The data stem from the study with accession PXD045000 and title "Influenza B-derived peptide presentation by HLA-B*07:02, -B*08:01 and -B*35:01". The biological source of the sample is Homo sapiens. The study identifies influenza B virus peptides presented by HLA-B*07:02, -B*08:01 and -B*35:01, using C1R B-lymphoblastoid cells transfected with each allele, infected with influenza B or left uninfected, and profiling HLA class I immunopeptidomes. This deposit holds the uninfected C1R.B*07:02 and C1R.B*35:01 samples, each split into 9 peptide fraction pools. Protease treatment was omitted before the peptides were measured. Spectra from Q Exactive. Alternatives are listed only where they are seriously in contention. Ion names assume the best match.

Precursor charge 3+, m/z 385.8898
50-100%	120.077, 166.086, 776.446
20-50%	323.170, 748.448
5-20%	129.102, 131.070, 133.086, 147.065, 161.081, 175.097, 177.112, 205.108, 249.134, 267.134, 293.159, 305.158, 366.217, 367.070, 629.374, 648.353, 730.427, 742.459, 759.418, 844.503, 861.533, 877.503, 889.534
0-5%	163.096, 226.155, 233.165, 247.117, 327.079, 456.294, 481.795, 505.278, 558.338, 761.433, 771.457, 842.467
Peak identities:
166.086 → y1 +F
267.134 → y2 +T
226.155 → b2 +KP
558.338 → b5 +KGF
629.374 → b6 +A
776.446 → b7 +F
889.534 → b8 +I
505.278 → y9-H2O^2
759.418 → b7-NH3
748.448 → a7
861.533 → a8
648.353 → int. PKGFAF
Best hit: KPKGFAFITF
Match probability: 0.99
Modified residues: none
Elemental formula: C59H86N12O12
Monoisotopic mass: 1154.6488 Da
Intensity explained: 46%
Taxon: Homo sapiens
Order not fixed by the main ion series: K1-P2, K3-F5